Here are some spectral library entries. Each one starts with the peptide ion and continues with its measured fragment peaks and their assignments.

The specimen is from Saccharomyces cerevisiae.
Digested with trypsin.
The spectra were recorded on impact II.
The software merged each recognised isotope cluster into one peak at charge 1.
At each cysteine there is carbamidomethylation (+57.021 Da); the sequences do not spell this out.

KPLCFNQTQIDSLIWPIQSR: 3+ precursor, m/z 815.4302
210.028; 7.1
260.041; 5.1
262.055; 6.6
262.117; 6.8 int. FN
262.144; 7.9
316.150; 10.0 int. IDS
339.239; 4.7 b3
340.008; 6.4
373.185; 4.7 y3-NH3
385.696; 5.8
390.192; 8.0
390.216; 9.6 y3
391.157; 5.3
436.208; 7.4 b7-NH3++
459.226; 6.5
478.227; 4.9
481.250; 5.8 b4-H2O
486.727; 4.9 b8-NH3++
499.274; 6.5 b4
533.240; 4.7
559.277; 10.0 b9++
600.348; 96.0 y5
673.336; 7.6 b11++
760.388; 6.9 b6
786.426; 100.0 y6
888.438; 11.9 b7
899.508; 29.1 y7
944.471; 9.5
971.483; 19.7 b16++
989.494; 11.0 b8
1006.518; 5.2
1043.581; 6.5
1099.632; 6.2 y9
1100.530; 19.9 b9-NH3
1118.547; 5.5
1230.642; 6.1 b10
1414.684; 27.3 b12-H2O
1432.756; 5.0
1545.756; 4.9 b13
1638.314; 4.8
Confidence: 99%